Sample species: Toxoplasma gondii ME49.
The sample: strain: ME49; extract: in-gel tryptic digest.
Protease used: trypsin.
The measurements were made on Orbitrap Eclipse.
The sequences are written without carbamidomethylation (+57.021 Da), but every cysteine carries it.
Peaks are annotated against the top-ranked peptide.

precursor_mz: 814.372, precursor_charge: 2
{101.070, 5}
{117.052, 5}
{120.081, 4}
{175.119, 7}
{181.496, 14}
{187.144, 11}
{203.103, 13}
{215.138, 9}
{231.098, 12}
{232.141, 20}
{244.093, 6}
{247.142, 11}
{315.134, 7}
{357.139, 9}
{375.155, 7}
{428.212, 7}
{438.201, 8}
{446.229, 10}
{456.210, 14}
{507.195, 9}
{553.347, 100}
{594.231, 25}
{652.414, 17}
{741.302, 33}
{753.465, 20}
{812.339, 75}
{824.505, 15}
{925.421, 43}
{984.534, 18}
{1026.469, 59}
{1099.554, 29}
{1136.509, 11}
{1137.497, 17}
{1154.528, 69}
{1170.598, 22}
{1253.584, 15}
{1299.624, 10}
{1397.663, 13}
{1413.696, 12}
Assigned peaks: 101.070 [immonium Q] | 120.081 [immonium F] | 175.119 [y1] | 187.144 [int. TL-CO] | 203.103 [a2] | 215.138 [int. TL] | 231.098 [b2] | 232.141 [y2] | 357.139 [b4-H2O] | 375.155 [b4] | 456.210 [b5-H2O] | 507.195 [y4] | 594.231 [y5] | 741.302 [y6] | 812.339 [y7] | 925.421 [y8] | 1026.469 [y9] | 1136.509 [y10-H2O] | 1137.497 [y10-NH3] | 1154.528 [y10] | 1397.663 [y13]
Sequence: TEGSVQTLAFSCDGR 0.99
Modified residues: only the fixed ones
Elemental formula: C66H106N20O26S
Calculated monoisotopic mass: 1626.7308 Da
Share of listed intensity explained: 59%
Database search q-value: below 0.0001
Protein match: WD domain, G-beta repeat-containing protein (TGME49_254500, S8GIK8)